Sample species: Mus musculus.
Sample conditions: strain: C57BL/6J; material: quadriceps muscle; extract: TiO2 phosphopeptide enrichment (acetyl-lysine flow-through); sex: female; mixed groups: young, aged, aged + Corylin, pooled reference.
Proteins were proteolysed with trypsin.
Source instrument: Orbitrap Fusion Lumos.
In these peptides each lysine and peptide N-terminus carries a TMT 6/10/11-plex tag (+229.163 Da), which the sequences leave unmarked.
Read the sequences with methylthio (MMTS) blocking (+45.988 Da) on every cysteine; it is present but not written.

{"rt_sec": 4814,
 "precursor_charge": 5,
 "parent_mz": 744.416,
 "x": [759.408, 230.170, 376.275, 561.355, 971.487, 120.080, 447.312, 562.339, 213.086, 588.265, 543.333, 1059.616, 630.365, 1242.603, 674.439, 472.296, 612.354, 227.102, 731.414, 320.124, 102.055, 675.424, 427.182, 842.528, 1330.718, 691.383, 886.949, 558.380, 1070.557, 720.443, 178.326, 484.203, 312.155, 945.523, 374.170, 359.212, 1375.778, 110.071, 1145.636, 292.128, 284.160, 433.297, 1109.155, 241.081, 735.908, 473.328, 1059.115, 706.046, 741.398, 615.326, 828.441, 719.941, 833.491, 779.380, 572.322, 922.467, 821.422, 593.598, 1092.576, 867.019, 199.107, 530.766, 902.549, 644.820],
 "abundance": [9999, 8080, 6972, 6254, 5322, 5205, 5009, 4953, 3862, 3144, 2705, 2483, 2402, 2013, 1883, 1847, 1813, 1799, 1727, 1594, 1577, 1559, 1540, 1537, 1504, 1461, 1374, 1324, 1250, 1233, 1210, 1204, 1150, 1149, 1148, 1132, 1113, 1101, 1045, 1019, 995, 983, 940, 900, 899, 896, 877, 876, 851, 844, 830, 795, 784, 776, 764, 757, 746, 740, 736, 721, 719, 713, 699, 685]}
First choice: ELASQ(deam)PDVDGFLVGGASLKPEFVDIINAK, probability 99%
Modifications: deamidation on Q5; Molecular formula: C161[13C]12H276N35[15N]3O51; Theoretical neutral mass: 3717.0485 Da; Matched intensity: 69%; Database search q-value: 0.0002; Protein match: Triosephosphate isomerase (Tpi1, P17751); Protein's organism: Mus musculus; Order taken from the database: P6-D7, D9-G10, F11-V13, G14-V23, D24-I25
Peak identities: {"376.275": "y1", "447.312": "y2", "561.355": "y3", "674.439": "y4", "902.549": "y6", "1059.115": "y16(2+)", "359.212": "b1", "472.296": "b2", "543.333": "b3", "630.365": "b4", "759.408": "b5", "971.487": "b7", "1070.557": "b8", "1242.603": "b10", "612.354": "b4-18", "741.398": "b5-18", "731.414": "a5", "199.107": "Q(deam)P-28 internal", "213.086": "PD internal", "227.102": "Q(deam)P internal", "312.155": "PDV internal", "320.124": "DGF internal", "374.170": "PEF internal", "427.182": "PDVD internal", "484.203": "PDVDG internal", "558.380": "SLK internal", "588.265": "PEFVD internal", "102.055": "immonium E", "120.080": "immonium F", "230.170": "tag ion"}